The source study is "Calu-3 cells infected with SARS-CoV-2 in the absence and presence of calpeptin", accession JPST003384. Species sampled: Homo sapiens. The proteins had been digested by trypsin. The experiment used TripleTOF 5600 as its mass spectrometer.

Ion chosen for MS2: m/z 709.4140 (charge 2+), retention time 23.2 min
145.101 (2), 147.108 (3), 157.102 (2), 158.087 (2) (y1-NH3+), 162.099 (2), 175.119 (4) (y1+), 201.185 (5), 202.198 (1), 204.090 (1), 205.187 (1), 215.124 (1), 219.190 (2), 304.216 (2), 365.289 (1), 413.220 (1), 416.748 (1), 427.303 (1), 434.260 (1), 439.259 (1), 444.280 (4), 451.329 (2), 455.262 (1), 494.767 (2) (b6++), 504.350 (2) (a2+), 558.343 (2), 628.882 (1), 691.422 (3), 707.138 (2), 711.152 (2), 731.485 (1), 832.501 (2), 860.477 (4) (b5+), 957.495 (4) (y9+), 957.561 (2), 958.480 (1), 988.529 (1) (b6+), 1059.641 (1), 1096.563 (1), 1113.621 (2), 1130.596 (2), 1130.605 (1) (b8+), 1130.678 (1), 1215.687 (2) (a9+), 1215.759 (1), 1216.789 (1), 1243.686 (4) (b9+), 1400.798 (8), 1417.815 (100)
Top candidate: [+304.2054]-RAQAEQAALR (fairly confident, 90%)
Formula: C52[13C]7H104N21[15N]O18
Precursor error: +2.1 ppm
Matched intensity: 13%
Backbone bonds with an ion: 5 of 9
Protein: Plectin (PLEC, Q15149)
Position in protein: 2286-2295
Protein's organism: Homo sapiens
Order not shown by the fragments: A2-E5